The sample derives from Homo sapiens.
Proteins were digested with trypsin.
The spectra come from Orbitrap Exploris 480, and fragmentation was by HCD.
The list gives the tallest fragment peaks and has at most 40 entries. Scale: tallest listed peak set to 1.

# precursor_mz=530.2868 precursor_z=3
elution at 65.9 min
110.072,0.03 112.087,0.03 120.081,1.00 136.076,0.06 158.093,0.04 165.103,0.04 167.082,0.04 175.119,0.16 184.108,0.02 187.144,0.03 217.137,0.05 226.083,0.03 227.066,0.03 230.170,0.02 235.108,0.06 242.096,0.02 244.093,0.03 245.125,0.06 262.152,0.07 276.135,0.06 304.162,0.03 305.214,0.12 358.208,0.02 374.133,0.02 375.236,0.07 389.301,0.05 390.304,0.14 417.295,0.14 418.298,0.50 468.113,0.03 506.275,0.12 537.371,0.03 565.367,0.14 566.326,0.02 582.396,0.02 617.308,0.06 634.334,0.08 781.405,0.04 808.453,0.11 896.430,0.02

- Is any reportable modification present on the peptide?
  Yes, this peptide has a TMTpro tag on the N-terminus.

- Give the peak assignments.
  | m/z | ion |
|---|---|
| 112.087 | Imm-R-NH3 |
| 120.081 | Imm-F |
| 158.093 | y1-NH3 |
| 175.119 | y1 |
| 244.093 | internal QD |
| 245.125 | y2-NH3 |
| 262.152 | y2 |
| 276.135 | internal FQ |
| 305.214 | intact tag |
| 358.208 | y3-NH3 |
| 375.236 | y3 |
| 390.304 | a1 |
| 418.298 | b1 |
| 506.275 | y4 |
| 537.371 | a2 |
| 565.367 | b2 |
| 617.308 | y5-NH3 |
| 634.334 | y5 |
| 781.405 | y6 |
| 808.453 | b4 |
| 896.430 | y7 |

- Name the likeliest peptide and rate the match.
  [TMTpro]-LFQDFQMLSR
ID confidence: 0.99
Competing matches: none found

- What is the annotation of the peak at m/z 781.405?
  m/z 781.405 corresponds to y6, i.e. the last 6 residues (FQMLSR), charge 1+.